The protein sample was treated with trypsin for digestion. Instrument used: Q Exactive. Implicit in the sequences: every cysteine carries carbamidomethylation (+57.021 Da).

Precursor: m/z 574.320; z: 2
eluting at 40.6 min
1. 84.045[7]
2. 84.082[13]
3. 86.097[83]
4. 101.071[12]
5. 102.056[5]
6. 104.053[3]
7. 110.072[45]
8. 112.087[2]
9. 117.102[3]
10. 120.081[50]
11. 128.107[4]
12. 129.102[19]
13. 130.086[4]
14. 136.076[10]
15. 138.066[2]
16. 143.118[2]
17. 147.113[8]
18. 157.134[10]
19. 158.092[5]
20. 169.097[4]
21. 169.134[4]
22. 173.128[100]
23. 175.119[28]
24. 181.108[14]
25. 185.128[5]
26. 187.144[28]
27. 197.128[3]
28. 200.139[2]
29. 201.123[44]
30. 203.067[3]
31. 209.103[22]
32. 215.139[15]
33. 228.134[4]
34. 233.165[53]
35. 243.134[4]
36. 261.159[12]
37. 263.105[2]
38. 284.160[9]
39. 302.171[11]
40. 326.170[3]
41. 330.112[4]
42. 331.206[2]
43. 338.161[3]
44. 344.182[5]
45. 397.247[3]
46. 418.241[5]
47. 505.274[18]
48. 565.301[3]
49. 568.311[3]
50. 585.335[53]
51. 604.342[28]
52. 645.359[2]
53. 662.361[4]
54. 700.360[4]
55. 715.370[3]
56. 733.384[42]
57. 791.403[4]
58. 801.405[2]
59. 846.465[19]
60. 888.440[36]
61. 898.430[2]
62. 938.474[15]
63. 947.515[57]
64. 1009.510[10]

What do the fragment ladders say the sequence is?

The precursor m/z of 574.320 at charge 2+ translates to a neutral mass of 1146.625 Da.

y series, C-terminal end first, starting from the mass of water plus a proton (19.018):
y1 175.119: +156.101 = R
y(n) 331.206: +156.087 = tentatively R, or G + V, order unknown
y(n) 418.241: +87.035 = S
y(n) 505.274: +87.033 = S
y(n) 604.342: +99.068 = V
y(n) 733.384: +129.042 = E
y(n) 846.465: +113.081 = L/I
y(n) 947.515: +101.050 = T
Spacing between the final y ion and MH+: 200.12 = tentatively L/I + S, or T + V, order unknown

Starting from a proton (1.007), the b series reads from the N-terminus:
b2 201.123: +200.116 = tentatively L/I + S, or T + V, order unknown
b3 302.171: +101.048 = T

That gives [200.116 Da]TLEVSS[156.087 Da]R; these steps do not settle the rest. I and L are not distinguished.

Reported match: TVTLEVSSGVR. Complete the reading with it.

200.116 Da is TV, whose residues add up to 200.116.
156.087 Da is GV, whose residues add up to 156.090.
The whole peptide comes to 1146.624 Da, against 1146.625 measured.

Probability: 0.99
What each peak is: y1 at 175.119 | y3 at 331.206 | y4 at 418.241 | y5 at 505.274 | y6 at 604.342 | y7 at 733.384 | y8 at 846.465 | y9 at 947.515 | b2 at 201.123 | b3 at 302.171 | y1-NH3 at 158.092 | y7-H2O at 715.370 | b3-H2O at 284.160 | b4-H2O at 397.247 | a2 at 173.128 | internal-TL-CO at 187.144 | internal-TL-H2O at 197.128 | internal-TL at 215.139 | internal-LE at 243.134 | internal-TLE-H2O at 326.170 | internal-TLE at 344.182 | immonium E-H2O at 84.045 | immonium L/I at 86.097 | immonium E at 102.056 | immonium R-NH3 at 112.087
Looks chimeric with: HAFESLGVMR, 2+, precursor 573.79. Ions: b2 at 209.103 | y6 at 662.361 | y7 at 791.403 | y8 at 938.474 | y9 at 1009.510